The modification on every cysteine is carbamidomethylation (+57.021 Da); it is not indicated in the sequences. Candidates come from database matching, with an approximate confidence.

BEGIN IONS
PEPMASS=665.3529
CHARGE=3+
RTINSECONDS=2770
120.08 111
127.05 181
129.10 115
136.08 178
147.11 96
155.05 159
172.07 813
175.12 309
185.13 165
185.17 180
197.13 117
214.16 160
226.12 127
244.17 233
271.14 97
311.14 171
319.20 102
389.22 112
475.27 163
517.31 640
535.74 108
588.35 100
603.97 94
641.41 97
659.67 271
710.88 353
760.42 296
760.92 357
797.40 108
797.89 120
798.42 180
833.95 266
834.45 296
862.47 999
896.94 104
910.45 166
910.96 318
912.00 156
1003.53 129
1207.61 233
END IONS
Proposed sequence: GNVGFVFTRGDLVDVRDK - 90%
Modifications: none; Elemental formula: C88H140N26O27; Calculated monoisotopic mass: 1993.0381 Da; Mass error: -0.6 ppm; Matched intensity: 55%; Cleavages seen: 7 of 17; Species: Trichoplusia ni; Neutral mass: 1993.037 Da
Labelled peaks:
mz,ion
862.47,y15(2+)
172.07,b2
517.31,y4
760.92,y13(2+) 13C
710.88,y12(2+)
760.42,y13(2+)
834.45,y14(2+) 13C
833.95,y14(2+)
311.14,b4-NH3
155.05,b2-NH3
912.00,y16(2+)
129.10,y1-H2O
120.08,imm(F)
271.14,b3
147.11,y1

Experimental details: The sample was prepared from Trichoplusia ni. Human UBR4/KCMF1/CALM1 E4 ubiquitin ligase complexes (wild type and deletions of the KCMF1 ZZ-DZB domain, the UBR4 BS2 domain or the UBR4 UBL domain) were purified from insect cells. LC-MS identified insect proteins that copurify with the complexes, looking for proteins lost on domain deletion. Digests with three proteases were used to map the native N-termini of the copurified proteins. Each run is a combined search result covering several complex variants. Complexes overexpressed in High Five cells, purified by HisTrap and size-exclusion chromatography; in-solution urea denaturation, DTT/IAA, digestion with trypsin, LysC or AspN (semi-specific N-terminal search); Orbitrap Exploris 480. Sample details: strain: High Five cells; material: purified recombinant human UBR4/KCMF1/CALM1 complex with copurified insect proteins; extract: HisTrap affinity and size-exclusion purification. Proteins were digested with trypsin. Fragmentation: HCD; instrument: Orbitrap Exploris 480.